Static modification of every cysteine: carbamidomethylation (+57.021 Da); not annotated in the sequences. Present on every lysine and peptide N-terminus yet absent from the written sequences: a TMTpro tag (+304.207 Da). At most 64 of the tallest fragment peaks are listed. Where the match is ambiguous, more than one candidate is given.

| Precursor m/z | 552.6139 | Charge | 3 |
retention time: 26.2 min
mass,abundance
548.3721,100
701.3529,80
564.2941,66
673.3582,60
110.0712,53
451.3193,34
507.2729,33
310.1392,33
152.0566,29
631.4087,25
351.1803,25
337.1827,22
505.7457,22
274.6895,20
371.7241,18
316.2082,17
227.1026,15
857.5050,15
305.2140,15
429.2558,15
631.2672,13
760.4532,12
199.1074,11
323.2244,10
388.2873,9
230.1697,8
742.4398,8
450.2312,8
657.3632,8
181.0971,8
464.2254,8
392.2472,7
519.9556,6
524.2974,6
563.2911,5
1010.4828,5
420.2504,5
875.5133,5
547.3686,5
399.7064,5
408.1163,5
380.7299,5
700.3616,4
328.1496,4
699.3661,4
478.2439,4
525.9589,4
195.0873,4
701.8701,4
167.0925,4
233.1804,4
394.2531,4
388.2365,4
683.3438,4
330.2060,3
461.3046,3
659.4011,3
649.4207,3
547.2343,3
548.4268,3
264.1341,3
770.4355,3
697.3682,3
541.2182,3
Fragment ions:
y1+ +K	451.3193
y2+ +P	548.3721
y2++	274.6895
y5++ +PET[+79.9663]	478.2439
b1+ +S	392.2472
b2+ +D	507.2729
b3+ +G	564.2941
b4+ +H	701.3529
b4++	351.1803
b5++ +P	399.7064
b6++ +E	464.2254
y3-H3PO4+	631.4087
y3-H3PO4++	316.2082
y4-H3PO4+	760.4532
y4-H3PO4++	380.7299
y5-H3PO4+	857.5050
y5-H3PO4++	429.2558
b4-H2O+	683.3438
b7-H3PO4+	1010.4828
b7-H3PO4++	505.7457
a4+	673.3582
precursor-H3PO4+++	519.9556
int. GH-CO	167.0925
int. GH	195.0873
int. PE-CO	199.1074
int. PE	227.1026
int. PET[+79.9663]	408.1163
immonium H	110.0712
intact tag	305.2140
First choice: SDGHPET[+79.9663]PK, probability 0.99
Mods: phosphorylation on T7 | Elemental formula: C56[13C]14H113N14[15N]4O25P | Theoretical neutral mass: 1654.8213 Da | Bonds covered: 8 of 8 | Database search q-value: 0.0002 | Protein: Nipped-B-like protein (NIPBL, Q6KC79) | Taxon: Homo sapiens | Measured neutral mass: 1654.820 Da | Order not shown by the fragments: none

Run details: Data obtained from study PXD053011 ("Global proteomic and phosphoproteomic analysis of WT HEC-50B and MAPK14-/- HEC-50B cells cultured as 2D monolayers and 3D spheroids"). Taxon: Homo sapiens. Experimental condition: strain: HEC-50B; material: cells; time: 12 days culture; extract: phosphopeptides (Fe-NTA enrichment); mixed conditions: wild type and MAPK14 knockout, 2D monolayer and 3D spheroid; fraction: 4. The protease used was trypsin. Recorded with HCD fragmentation (instrument: Orbitrap Exploris 480).